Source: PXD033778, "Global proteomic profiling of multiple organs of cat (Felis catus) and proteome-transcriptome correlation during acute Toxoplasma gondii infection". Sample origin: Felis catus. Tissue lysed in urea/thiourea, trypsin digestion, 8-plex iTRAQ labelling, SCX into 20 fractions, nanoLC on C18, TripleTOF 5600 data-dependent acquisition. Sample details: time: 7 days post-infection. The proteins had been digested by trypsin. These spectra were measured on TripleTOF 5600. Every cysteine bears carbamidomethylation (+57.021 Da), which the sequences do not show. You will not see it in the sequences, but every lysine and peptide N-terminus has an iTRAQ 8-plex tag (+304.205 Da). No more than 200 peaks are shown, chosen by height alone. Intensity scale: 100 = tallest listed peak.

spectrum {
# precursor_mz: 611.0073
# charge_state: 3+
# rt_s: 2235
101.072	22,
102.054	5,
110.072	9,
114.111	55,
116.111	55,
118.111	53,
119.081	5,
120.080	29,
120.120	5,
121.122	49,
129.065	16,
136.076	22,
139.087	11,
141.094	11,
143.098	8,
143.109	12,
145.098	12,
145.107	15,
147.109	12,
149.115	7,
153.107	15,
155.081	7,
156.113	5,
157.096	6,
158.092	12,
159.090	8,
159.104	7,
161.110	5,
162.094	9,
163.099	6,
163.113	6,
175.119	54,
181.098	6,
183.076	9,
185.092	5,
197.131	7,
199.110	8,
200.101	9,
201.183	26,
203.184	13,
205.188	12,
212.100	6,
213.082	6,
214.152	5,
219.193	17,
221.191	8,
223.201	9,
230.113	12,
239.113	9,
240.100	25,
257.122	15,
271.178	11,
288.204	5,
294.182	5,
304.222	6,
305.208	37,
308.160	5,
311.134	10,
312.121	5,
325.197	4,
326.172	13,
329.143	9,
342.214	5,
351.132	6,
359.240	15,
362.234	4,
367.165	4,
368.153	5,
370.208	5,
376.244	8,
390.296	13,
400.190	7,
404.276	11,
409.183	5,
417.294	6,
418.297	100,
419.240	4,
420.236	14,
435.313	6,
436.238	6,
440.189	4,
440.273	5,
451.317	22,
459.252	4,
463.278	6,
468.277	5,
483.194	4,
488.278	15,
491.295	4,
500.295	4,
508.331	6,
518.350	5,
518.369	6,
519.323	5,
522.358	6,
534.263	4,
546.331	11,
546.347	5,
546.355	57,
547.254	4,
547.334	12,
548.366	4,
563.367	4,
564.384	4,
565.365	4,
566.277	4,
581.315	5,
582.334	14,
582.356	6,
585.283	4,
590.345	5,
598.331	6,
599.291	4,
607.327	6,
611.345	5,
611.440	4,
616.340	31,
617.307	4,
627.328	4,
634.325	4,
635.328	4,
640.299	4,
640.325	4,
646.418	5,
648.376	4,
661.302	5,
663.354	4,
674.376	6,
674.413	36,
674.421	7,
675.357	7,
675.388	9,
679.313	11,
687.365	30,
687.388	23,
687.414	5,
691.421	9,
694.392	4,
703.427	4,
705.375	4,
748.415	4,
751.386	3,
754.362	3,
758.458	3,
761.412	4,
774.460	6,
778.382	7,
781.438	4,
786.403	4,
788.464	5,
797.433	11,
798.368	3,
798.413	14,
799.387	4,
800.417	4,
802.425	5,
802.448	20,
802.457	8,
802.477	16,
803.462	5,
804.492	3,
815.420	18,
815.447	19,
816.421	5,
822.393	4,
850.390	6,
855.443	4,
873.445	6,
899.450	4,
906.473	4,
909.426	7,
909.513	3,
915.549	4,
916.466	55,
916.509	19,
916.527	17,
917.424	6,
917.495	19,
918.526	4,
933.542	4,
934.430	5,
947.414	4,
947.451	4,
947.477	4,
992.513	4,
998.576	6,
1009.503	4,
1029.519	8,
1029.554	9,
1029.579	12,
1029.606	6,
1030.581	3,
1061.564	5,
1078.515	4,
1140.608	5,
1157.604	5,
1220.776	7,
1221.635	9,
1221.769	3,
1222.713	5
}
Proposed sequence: LQQQLTQAQEALR
Confidence: 90%
PTMs: only the fixed ones; Chemical formula: C71[13C]7H135N24[15N]O25; Backbone bonds with an ion: 10 of 12; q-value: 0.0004; Protein match: Transducin beta like 2 (TBL2, A0ABI8A5C6); Protein positions: 427-439; Species: Felis catus; Precursor neutral mass: 1830.000 Da
Interpreted peaks:
| m/z | ion |
|---|---|
| 101.072 | Imm-Q |
| 102.054 | Imm-E |
| 114.111 | tag reporter |
| 116.111 | tag reporter |
| 118.111 | tag reporter |
| 120.120 | tag reporter |
| 121.122 | tag reporter |
| 158.092 | y1-NH3 |
| 175.119 | y1 |
| 271.178 | y2-NH3 |
| 288.204 | y2 |
| 311.134 | int. AQE-H2O |
| 329.143 | int. AQE |
| 342.214 | y3-NH3 |
| 359.240 | y3 |
| 370.208 | int. QQL |
| 418.297 | b1 |
| 488.278 | y4 |
| 546.355 | b2 |
| 598.331 | y5-H2O |
| 616.340 | y5 |
| 646.418 | a3 |
| 674.413 | b3 |
| 797.433 | y7-H2O |
| 798.413 | y7-NH3 |
| 802.477 | b4 |
| 899.450 | y8-NH3 |
| 915.549 | b5 |
| 1140.608 | y10-NH3 |